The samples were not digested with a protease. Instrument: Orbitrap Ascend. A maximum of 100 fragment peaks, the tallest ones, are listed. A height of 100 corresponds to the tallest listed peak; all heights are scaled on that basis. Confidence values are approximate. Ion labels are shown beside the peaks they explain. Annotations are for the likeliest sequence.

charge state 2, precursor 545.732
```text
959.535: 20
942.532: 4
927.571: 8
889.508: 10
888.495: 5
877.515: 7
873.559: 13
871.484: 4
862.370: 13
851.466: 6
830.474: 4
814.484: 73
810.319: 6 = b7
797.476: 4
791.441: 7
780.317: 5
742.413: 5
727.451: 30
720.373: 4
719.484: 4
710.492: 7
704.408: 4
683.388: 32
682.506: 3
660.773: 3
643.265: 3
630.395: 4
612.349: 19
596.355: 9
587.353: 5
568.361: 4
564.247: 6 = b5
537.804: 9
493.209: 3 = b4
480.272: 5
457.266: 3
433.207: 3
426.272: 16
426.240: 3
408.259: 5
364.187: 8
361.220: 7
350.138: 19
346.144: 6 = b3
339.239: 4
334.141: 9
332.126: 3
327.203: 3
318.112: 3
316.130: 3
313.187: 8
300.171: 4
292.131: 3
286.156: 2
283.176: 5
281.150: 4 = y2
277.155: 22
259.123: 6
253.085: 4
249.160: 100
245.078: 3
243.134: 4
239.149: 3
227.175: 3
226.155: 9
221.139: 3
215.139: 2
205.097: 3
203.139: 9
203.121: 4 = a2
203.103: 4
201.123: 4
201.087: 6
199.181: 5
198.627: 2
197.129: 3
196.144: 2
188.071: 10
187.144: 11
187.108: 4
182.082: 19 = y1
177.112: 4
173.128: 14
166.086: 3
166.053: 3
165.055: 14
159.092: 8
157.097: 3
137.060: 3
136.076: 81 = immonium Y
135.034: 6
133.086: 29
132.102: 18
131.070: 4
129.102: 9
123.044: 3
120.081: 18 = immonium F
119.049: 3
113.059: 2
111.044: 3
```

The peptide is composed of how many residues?
9 residues in total.

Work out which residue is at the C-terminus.
Y, that is, tyrosine.

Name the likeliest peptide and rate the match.
MVDFAMDVY
Posterior probability: 0.95